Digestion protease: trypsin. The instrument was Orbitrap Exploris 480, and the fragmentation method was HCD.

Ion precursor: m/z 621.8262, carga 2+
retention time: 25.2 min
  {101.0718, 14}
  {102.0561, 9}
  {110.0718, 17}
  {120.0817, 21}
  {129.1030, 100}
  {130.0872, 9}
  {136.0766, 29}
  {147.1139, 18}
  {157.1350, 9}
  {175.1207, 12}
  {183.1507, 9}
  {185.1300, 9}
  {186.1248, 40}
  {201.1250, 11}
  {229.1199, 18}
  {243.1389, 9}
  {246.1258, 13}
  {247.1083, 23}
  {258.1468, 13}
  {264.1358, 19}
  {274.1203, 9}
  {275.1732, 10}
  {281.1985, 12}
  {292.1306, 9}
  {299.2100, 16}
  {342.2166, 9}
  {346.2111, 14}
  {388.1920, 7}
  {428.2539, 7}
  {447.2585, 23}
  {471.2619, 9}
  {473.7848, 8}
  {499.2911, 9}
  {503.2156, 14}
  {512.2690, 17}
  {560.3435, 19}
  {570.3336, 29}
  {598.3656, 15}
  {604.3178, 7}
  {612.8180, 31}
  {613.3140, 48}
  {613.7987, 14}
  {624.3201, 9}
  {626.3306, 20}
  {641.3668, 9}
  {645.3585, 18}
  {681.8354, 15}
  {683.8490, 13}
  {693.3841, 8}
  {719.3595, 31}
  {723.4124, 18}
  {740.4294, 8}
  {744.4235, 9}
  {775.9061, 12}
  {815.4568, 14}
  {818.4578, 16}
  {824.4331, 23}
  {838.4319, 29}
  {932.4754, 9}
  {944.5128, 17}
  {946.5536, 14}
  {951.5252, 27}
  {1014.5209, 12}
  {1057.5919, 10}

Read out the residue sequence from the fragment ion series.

From precursor m/z 621.8262 and charge 2+, the neutral mass comes to 1241.638 Da.

The y-ion series, read from the C-terminus, with a start of 19.018 (water plus a proton):
y1 147.1139: +128.0961 = K
y2 275.1732: +128.0593 = Q
y3 346.2111: +71.0379 = A
y4 447.2585: +101.0474 = T
y5 560.3435: +113.0850 = L/I
y6 723.4124: +163.0689 = Y
y7 838.4319: +115.0195 = D
y8 951.5252: +113.0933 = L/I
From: last y ion; to: whole peptide (MH+); difference: 291.12 = a gap (could be Q + Y, in either order)

These steps get as far as {291.12}LDYLTAQK, leaving the gaps open. Any L could be I.

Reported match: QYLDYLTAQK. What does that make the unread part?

291.12: QY, 291.122 by calculation
Its calculated mass is 1241.629 Da, and the precursor gives 1241.638.

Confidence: 0.99
Ion assignments:
147.1139  y1+
275.1732  y2+
346.2111  y3+
447.2585  y4+
560.3435  y5+
723.4124  y6+
838.4319  y7+
951.5252  y8+
292.1306  b2+
129.1030  y1-H2O+
130.0872  y1-NH3+
258.1468  y2-NH3+
274.1203  b2-H2O+
388.1920  b3-NH3+
503.2156  b4-NH3+
101.0718  a1+
264.1358  a2+
612.8180  prec-H2O++
613.3140  prec-NH3++
136.0766  imm Y
Probable second peptide in the scan: GKIEAVGGKVEVG (2+, m/z 621.86): b2+ 186.1248, b3+ 299.2100, b4+ 428.2539, b5+ 499.2911, y7+ 645.3585, y10+ 944.5128, y11+ 1057.5919